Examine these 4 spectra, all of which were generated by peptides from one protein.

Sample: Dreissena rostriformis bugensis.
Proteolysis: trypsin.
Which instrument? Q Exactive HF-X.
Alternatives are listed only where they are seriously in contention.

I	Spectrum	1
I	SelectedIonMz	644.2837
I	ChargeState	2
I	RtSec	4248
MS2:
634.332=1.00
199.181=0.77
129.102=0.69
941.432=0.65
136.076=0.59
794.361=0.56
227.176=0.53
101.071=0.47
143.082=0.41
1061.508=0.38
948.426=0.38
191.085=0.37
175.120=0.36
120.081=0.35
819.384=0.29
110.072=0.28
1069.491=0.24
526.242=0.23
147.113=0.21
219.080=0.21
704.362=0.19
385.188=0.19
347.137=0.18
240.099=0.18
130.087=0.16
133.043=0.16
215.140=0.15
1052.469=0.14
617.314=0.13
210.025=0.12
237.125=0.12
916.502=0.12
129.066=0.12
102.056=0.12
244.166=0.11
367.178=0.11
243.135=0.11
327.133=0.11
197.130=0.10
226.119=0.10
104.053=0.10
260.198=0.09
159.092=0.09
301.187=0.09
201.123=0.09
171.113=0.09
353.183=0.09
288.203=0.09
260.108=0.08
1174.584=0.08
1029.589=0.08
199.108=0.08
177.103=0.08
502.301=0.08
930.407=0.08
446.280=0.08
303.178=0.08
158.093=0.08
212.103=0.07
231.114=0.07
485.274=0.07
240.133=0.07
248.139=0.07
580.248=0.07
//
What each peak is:
immonium Q	101.071
immonium M	104.053
immonium F	120.081
immonium C(cam)	133.043
immonium Y	136.076
y1-NH3+	158.093
y1+	175.120
a2+	191.085
b2+	219.080
y2+	303.178
b3+	347.137
y5+	634.332
y6+	794.361
y7+	941.432
y8-NH3+	1052.469
y8+	1069.491
Candidate: SMQFC(cam)PYAQR
Confidence: very strong

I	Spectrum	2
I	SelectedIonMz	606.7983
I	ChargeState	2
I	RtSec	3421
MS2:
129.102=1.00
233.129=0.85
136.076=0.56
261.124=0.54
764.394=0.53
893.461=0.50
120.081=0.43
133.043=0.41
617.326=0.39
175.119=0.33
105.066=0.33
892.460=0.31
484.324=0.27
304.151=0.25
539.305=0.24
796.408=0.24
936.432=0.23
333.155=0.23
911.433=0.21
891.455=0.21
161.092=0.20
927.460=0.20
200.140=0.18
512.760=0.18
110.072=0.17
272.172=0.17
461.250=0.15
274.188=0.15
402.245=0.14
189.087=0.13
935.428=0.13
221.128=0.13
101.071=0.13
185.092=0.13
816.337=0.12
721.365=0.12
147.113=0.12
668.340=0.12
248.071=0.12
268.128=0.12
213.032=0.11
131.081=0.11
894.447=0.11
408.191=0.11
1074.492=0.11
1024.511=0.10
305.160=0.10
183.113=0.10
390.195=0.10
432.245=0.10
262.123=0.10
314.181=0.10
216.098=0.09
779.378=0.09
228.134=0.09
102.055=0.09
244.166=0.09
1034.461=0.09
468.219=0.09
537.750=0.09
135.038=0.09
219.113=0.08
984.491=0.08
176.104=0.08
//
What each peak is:
y1-H2O+	102.055
immonium F	120.081
immonium Y	136.076
a2+	161.092
b2+	189.087
b3-H2O+	268.128
y3+	304.151
internal GGAK	314.181
internal FGGA	333.155
internal PYF	408.191
y4+	432.245
y10++	512.760
y7+	617.326
y8+	764.394
y9+	927.460
y10+	1024.511
Candidate: TSPYFGGAKPST
Confidence: very strong

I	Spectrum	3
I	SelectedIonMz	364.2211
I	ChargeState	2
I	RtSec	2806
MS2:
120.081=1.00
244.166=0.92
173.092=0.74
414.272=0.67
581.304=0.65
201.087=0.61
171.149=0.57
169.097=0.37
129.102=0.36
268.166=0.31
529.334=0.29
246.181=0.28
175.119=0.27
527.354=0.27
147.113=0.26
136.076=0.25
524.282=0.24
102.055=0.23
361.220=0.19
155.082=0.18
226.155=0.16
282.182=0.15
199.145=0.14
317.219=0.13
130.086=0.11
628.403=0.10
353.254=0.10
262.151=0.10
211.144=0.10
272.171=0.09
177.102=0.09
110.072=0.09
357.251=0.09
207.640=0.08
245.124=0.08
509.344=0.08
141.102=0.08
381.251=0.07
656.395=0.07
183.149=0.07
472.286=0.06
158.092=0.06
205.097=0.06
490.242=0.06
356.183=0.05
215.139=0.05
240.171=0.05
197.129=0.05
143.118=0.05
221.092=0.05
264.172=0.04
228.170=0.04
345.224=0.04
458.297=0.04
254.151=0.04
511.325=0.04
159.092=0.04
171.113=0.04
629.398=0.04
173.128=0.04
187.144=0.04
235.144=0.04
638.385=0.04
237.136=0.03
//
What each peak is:
immonium E	102.055
y1-H2O+	129.102
y1-NH3+	130.086
y1+	147.113
a2+	173.092
b2+	201.087
y4++	207.640
y2-H2O+	228.170
y2+	246.181
internal PAV	268.166
internal IPA	282.182
y3+	317.219
internal IPAV	381.251
y4+	414.272
y5+	527.354
y6-H2O+	638.385
y6+	656.395
Candidate: AEIPAVK
Confidence: very strong

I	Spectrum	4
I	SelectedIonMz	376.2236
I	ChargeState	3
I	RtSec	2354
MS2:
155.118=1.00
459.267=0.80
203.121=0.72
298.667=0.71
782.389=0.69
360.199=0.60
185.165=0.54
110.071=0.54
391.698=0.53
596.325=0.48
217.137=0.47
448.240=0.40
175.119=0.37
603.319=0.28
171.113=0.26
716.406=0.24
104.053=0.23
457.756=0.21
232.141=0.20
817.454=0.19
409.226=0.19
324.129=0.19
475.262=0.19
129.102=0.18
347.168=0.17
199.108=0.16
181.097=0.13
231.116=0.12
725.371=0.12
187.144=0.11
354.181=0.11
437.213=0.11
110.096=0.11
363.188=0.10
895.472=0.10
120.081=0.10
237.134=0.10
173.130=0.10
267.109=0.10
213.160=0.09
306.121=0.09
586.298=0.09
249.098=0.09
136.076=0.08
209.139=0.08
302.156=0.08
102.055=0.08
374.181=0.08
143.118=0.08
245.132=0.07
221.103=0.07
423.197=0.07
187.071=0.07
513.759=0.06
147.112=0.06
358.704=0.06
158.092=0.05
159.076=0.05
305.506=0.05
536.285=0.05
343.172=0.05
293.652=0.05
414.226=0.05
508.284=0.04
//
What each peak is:
y1-NH3+	158.092
y1+	175.119
a2+	185.165
b2+	213.160
y5-NH3++	293.652
y8+++	305.506
y3+	347.168
y6++	358.704
y7++	409.226
y8++	457.756
y4+	475.262
y5-NH3+	586.298
y5+	603.319
y6+	716.406
y7+	817.454
Candidate: LVPTIQKGDR
Confidence: very strong

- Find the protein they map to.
  Glutathione S-transferase omega (DPMN_173257, A0A9D4E335, Dreissena polymorpha).

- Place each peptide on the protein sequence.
  SMQFCPYAQR (26-35), LVPTIQKGDR (70-79), TSPYFGGAKPST (157-168), AEIPAVK (209-215).

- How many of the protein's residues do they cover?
  Coverage by residue: 39 of 244 (16%).